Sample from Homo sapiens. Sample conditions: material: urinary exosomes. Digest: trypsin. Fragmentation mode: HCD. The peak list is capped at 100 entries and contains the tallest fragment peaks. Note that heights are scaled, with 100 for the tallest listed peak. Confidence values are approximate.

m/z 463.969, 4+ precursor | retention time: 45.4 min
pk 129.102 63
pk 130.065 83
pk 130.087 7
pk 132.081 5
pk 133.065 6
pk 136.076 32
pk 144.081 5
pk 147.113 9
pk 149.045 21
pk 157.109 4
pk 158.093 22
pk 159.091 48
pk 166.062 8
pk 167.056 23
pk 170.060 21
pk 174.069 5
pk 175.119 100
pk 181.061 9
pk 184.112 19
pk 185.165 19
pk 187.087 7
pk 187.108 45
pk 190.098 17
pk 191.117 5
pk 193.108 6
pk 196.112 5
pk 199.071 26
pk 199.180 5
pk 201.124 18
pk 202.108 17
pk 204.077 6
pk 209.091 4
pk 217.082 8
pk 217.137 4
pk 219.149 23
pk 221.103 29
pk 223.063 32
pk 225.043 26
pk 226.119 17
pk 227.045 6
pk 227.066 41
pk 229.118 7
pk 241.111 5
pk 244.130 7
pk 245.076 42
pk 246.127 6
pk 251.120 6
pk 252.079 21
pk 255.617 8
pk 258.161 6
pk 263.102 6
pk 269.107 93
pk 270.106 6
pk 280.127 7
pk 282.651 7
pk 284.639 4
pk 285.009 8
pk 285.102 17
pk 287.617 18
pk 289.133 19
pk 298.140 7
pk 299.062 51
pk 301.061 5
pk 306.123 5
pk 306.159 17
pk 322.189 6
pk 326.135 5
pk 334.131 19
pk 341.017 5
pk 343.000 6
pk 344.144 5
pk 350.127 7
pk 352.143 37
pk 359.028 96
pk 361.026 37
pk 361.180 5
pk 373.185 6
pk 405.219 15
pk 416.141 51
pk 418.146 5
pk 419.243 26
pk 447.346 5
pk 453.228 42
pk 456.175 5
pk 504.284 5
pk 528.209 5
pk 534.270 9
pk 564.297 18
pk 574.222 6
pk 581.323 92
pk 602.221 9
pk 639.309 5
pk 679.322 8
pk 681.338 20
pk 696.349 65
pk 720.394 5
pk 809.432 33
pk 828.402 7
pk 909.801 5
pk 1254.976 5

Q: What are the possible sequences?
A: {"MHM(+15.99)WVEDVLDKFMR": "high, 95%", "M(+15.99)HMWVEDVLDKFMR": "very low, 5%"}
The doubt is over which residue is modified.

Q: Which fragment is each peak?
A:
mz,ion
175.12,y(1)
269.11,b(2)
581.32,y(4)
696.35,y(5)
416.14,b(3)
159.09,W immonium
453.23,y(3)
352.14,b(3)-64
809.43,y(6)
158.09,y(1)-17
289.13,y(2)-17
564.30,y(4)-17
306.16,y(2)
405.22,y(6)^2+
602.22,b(4)
679.32,y(5)-17
282.65,y(4)-17^2+
574.22,a(4)
241.11,a(2)
344.14,internal-VED
326.14,internal-VED-18
504.28,internal-LDKF
157.11,y(1)-18